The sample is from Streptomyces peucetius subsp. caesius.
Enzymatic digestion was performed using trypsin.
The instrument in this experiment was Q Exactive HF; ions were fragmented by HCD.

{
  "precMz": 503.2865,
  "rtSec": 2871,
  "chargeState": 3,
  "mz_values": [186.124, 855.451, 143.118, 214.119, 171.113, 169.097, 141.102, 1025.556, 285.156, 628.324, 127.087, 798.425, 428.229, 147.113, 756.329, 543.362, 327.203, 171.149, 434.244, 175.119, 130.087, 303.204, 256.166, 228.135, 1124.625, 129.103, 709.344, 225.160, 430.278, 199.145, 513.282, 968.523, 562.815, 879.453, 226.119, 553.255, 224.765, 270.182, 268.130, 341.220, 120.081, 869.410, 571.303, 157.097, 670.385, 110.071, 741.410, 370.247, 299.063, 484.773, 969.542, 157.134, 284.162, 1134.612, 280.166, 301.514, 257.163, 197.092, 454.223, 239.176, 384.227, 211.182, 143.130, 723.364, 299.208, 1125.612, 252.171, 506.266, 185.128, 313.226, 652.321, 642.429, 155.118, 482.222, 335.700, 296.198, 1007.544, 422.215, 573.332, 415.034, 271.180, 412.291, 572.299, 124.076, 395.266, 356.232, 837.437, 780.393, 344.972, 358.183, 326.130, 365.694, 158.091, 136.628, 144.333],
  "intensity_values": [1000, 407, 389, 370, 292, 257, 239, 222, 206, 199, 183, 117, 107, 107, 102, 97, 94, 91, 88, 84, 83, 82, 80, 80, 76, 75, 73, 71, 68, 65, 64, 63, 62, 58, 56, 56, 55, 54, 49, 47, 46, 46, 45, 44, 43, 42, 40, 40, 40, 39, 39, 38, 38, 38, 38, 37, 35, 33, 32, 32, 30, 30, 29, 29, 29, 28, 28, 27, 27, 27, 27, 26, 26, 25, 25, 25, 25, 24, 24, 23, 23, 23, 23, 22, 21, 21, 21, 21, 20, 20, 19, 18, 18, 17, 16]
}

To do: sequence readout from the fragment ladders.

The precursor sits at m/z 503.2865 with charge 3+, so the neutral mass is 1506.838 Da.

y-ion series, C-terminus onward, starting at 19.018 (water plus a proton):
y1 147.113: +128.095 = K
y? 303.204: +156.091 = a mass that would fit R, or G + V
y? 434.244: +131.040 = M
y? 571.303: +137.059 = H
y? 628.324: +57.021 = G
y? 741.410: +113.086 = L/I
y? 798.425: +57.015 = G
y? 855.451: +57.026 = G
y? 1025.556: +170.105 = a mass that would fit A + V, or G + L/I
y? 1124.625: +99.069 = V
The gap from the last y ion to the whole peptide (MH+) is 383.22, which corresponds to a gap of unknown composition

Starting from a proton (1.007), the b series reads from the N-terminus:
b2 214.119: +213.112 = a mass that would fit G + R, or N + V
b3 285.156: +71.037 = A
b4 384.227: +99.071 = V

The steps fix {213.112}AVV{170.105}GGLGHM{156.091}K, where a mass stands for residues that they leave open. L stands for leucine or isoleucine, which have the same mass.

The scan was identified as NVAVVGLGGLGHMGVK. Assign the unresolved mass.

NV accounts for the 213.112 gap (calc. 213.111).
GL accounts for the 170.105 gap (calc. 170.106).
GV accounts for the 156.091 gap (calc. 156.090).
The whole peptide comes to 1506.834 Da, against 1506.838 measured.

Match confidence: confident
Annotated peaks: 110.071 (H immonium); 129.103 (y1-H2O); 130.087 (y1-NH3); 143.118 (int(VA-CO)); 147.113 (y1); 157.097 (int(VG)); 171.113 (int(VA)); 171.149 (int(VV-CO)); 186.124 (a2); 197.092 (b2-NH3); 199.145 (int(VV)); 214.119 (b2); 228.135 (int(GLG)); 256.166 (int(VVG)); 257.163 (a3); 268.130 (b3-NH3); 270.182 (int(VAV)); 285.156 (b3); 303.204 (y3); 326.130 (int(GHM)); 327.203 (int(AVVG)); 341.220 (int(LGGL)); 356.232 (a4); 384.227 (b4); 428.229 (y9^2); 434.244 (y4); 484.773 (y10^2); 513.282 (y11^2); 562.815 (y12^2); 571.303 (y5); 628.324 (y6); 741.410 (y7); 798.425 (y8); 855.451 (y9); 1025.556 (y11); 1124.625 (y12)
Likely interfering peptide: SRNPEGDIVLAALR (3+), giving 175.119 (y1); 358.183 (b3); 430.278 (y4); 543.362 (y5); 642.429 (y6); 756.329 (b7); 869.410 (b8)